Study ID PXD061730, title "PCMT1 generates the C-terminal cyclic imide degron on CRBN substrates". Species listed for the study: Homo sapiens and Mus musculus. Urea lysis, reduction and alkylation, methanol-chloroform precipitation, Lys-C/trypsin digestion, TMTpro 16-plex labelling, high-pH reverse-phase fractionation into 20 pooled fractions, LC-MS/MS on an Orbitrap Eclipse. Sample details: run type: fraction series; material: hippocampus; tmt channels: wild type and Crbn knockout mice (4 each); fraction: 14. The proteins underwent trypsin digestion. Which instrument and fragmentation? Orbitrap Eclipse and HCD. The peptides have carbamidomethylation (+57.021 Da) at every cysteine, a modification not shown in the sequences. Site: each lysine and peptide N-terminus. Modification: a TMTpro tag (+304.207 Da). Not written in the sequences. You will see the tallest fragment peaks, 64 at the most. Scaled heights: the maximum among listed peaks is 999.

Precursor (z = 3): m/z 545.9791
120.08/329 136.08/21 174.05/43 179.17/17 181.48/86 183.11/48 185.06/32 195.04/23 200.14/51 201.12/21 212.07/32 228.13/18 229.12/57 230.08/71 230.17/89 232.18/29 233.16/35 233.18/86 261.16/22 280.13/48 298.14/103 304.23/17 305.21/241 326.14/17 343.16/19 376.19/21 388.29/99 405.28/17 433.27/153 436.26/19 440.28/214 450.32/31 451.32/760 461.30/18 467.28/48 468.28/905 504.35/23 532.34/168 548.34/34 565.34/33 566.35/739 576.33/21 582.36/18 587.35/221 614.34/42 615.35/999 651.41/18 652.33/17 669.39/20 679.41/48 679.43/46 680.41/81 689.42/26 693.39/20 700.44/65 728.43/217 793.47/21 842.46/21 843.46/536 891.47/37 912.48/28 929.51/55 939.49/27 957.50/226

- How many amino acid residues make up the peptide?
  The peptide is 8 residues long.

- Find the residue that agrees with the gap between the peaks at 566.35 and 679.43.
  The gap equals 113.08 and corresponds to leucine or isoleucine (L/I), which has a residue mass of 113.08.

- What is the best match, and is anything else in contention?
  YFLDNLDK
Estimated confidence: 99%

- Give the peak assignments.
  120.08 [imm. F]; 136.08 [imm. Y]; 200.14 [internal NL-CO]; 201.12 [internal LD-CO]; 228.13 [internal NL]; 229.12 [internal LD]; 230.08 [internal DN]; 233.16 [internal FL-CO]; 261.16 [internal FL]; 305.21 [whole tag]; 343.16 [internal LDN]; 376.19 [internal FLD]; 440.28 [a1]; 451.32 [y1]; 468.28 [b1]; 548.34 [y2-H2O]; 566.35 [y2]; 587.35 [a2]; 615.35 [b2]; 679.43 [y3]; 700.44 [a3]; 728.43 [b3]; 793.47 [y4]; 843.46 [b4]; 891.47 [y5-NH3]; 929.51 [a5]; 939.49 [b5-H2O]; 957.50 [b5]

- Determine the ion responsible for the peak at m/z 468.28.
  For m/z 468.28, the assignment is b1: the first residue (Y), charge 1+.